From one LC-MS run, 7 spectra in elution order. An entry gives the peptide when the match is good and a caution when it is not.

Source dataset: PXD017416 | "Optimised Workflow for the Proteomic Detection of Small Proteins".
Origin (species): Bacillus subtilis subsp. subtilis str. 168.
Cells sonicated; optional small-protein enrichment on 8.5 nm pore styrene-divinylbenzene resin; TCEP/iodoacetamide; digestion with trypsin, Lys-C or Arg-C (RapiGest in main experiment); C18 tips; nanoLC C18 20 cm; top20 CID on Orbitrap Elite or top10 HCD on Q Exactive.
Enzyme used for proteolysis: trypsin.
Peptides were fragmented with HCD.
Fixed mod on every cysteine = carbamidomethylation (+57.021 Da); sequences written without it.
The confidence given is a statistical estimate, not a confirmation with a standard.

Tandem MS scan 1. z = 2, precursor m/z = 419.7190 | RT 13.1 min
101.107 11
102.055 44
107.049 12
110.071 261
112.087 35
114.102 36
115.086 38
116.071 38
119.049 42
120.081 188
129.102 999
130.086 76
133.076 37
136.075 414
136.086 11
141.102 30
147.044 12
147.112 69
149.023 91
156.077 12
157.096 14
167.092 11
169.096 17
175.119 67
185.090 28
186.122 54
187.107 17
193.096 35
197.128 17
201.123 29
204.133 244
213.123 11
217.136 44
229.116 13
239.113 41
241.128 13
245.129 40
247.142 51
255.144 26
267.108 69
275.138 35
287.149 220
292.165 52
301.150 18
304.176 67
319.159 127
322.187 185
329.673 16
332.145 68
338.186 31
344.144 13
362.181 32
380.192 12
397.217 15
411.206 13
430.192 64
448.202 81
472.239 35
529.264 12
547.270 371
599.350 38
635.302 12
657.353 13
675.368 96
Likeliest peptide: YKVEDGK
Estimated confidence: 0.99
Interpreted peaks: 147.112 is y1, 204.133 is y2, 319.159 is y3, 448.202 is y4, 547.270 is y5, 675.368 is y6, 338.186 is y6++, 292.165 is b2, 635.302 is b5, 129.102 is y1-H2O, 130.086 is y1-NH3, 186.122 is y2-H2O, 187.107 is y2-NH3, 301.150 is y3-H2O, 430.192 is y4-H2O, 529.264 is y5-H2O, 657.353 is y6-H2O, 329.673 is y6-NH3++, 275.138 is b2-NH3, 411.206 is precursor-NH3++, 344.144 is int. VED, 472.239 is int. KVED, 101.107 is imm K, 102.055 is imm E, 136.075 is imm Y

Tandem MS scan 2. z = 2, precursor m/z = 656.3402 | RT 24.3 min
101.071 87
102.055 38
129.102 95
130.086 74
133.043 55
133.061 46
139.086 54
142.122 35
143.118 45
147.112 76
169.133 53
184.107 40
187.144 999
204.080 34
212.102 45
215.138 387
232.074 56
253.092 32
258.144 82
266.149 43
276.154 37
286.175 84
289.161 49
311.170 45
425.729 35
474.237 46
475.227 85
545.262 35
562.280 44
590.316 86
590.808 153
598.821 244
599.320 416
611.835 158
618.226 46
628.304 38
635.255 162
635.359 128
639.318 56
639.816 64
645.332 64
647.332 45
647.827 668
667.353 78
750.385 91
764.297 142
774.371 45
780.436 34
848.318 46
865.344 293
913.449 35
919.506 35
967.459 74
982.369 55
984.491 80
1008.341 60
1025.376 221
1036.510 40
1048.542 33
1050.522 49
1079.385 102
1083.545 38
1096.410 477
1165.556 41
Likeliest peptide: DHRILDQSAEK
Estimated confidence: 0.90
Interpreted peaks: 147.112 is y1, 276.154 is y2, 562.280 is y5, 598.821 is y10++, 253.092 is b2, 635.359 is b5, 750.385 is b6, 1036.510 is b9, 1165.556 is b10, 129.102 is y1-H2O, 130.086 is y1-NH3, 258.144 is y2-H2O, 474.237 is b8-H2O++, 647.332 is precursor-H2O++, 101.071 is imm Q, 102.055 is imm E

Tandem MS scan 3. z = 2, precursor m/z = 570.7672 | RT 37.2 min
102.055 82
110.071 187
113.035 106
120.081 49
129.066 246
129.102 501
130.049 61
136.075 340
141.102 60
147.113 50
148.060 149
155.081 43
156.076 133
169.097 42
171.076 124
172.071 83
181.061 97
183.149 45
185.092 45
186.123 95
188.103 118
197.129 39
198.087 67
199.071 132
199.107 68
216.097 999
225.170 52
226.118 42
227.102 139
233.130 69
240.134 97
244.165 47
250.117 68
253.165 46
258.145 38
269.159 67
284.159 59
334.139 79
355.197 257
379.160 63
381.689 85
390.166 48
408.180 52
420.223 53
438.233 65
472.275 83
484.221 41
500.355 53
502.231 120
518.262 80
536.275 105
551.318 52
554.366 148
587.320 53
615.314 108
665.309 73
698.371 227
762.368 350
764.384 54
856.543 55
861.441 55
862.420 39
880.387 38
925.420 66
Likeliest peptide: TNYPEKM[Oxidation]LE
Estimated confidence: 0.99
Interpreted peaks: 148.060 is y1, 408.180 is y3, 536.275 is y4, 665.309 is y5, 762.368 is y6, 381.689 is y6++, 925.420 is y7, 216.097 is b2, 379.160 is b3, 880.387 is b7, 130.049 is y1-H2O, 390.166 is y3-H2O, 472.275 is y4-CH4SO, 518.262 is y4-H2O, 698.371 is y6-CH4SO, 198.087 is b2-H2O, 199.071 is b2-NH3, 188.103 is a2, 355.197 is int. PEK, 502.231 is int. PEKM[Oxidation], 615.314 is int. PEKM[Oxidation]L, 102.055 is imm E, 136.075 is imm Y

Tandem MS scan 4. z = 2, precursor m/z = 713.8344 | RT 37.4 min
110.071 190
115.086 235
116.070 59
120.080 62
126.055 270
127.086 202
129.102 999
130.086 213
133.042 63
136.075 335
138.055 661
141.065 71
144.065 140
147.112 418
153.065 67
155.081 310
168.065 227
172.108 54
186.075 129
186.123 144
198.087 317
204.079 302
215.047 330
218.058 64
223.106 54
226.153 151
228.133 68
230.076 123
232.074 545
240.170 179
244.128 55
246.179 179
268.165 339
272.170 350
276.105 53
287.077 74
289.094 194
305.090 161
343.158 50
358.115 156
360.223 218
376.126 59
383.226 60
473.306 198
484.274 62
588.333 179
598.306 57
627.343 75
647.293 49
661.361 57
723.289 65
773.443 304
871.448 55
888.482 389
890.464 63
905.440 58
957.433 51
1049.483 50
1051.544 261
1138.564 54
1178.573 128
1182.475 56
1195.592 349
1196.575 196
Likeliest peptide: ACGSYN[Deamidated]GKDINVK
Estimated confidence: 0.98
Interpreted peaks: 147.112 is y1, 246.179 is y2, 360.223 is y3, 473.306 is y4, 588.333 is y5, 773.443 is y7, 888.482 is y8, 1051.544 is y9, 1138.564 is y10, 1195.592 is y11, 598.306 is y11++, 232.074 is b2, 289.094 is b3, 376.126 is b4, 129.102 is y1-H2O, 130.086 is y1-NH3, 871.448 is y8-NH3, 1178.573 is y11-NH3, 358.115 is b4-H2O, 204.079 is a2, 287.077 is int. CGS-H2O, 305.090 is int. CGS, 343.158 is int. DIN, 133.042 is imm C(cam), 136.075 is imm Y

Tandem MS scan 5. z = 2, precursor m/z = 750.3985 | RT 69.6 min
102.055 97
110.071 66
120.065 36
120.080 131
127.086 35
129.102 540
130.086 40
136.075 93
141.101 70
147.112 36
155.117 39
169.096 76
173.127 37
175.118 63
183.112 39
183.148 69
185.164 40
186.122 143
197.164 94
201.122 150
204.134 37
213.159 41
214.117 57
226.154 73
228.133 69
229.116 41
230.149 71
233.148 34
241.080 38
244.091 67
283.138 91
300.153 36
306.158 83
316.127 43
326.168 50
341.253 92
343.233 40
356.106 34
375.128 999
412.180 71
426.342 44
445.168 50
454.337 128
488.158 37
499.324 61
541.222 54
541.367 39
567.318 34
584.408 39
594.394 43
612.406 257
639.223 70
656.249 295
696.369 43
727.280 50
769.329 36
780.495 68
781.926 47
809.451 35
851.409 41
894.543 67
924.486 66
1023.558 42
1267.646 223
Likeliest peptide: KVIISAPANEEDIT
Estimated confidence: 0.99
Interpreted peaks: 120.065 is y1, 233.148 is y2, 341.253 is b3, 454.337 is b4, 541.367 is b5, 612.406 is b6, 780.495 is b8, 894.543 is b9, 1267.646 is b12, 102.055 is y1-H2O, 594.394 is b6-H2O, 426.342 is a4, 584.408 is a6

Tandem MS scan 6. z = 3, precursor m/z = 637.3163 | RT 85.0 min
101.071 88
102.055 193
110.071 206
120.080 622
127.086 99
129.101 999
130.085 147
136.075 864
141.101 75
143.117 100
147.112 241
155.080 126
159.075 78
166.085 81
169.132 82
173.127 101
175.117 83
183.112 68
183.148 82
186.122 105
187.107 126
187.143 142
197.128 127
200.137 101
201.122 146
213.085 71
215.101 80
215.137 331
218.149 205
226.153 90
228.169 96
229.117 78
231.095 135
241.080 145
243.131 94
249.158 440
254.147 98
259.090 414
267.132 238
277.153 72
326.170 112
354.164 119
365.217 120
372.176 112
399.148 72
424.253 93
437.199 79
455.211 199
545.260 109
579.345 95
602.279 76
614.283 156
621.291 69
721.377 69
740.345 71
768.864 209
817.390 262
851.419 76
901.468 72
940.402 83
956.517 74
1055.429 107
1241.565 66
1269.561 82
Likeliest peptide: IYPGEN[Deamidated]VGRGGDDTLFAK
Estimated confidence: 0.80
Interpreted peaks: 147.112 is y1, 218.149 is y2, 365.217 is y3, 183.112 is y3++, 579.345 is y5, 768.864 is y15++, 817.390 is y16++, 545.260 is y16+++, 277.153 is b2, 129.101 is y1-H2O, 130.085 is y1-NH3, 200.137 is y2-H2O, 201.122 is y2-NH3, 249.158 is a2, 399.148 is int. PGEN[Deamidated], 102.055 is imm E, 120.080 is imm F, 136.075 is imm Y

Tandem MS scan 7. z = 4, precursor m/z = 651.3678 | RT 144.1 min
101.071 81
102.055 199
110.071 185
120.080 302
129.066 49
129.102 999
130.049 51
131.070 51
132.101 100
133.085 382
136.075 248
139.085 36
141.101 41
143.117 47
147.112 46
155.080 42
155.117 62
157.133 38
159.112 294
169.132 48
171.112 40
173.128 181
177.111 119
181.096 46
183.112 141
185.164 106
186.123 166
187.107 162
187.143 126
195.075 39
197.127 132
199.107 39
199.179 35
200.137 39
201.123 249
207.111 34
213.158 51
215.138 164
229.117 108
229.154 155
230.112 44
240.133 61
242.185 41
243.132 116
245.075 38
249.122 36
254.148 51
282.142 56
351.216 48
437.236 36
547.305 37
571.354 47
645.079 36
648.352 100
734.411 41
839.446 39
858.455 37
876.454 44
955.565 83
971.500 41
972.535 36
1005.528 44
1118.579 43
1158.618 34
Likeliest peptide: SVLSSKVIDNNIIVLEDLTLDTAK selected as M+2
Estimated confidence: 0.90
Interpreted peaks: 147.112 is y1, 547.305 is y5, 648.352 is y6, 876.454 is y8, 1005.528 is y9, 1118.579 is y10, 187.107 is b2, 351.216 is b7++, 129.102 is y1-H2O, 200.137 is y2-H2O, 201.123 is y2-NH3, 858.455 is y8-H2O, 159.112 is a2, 102.055 is imm E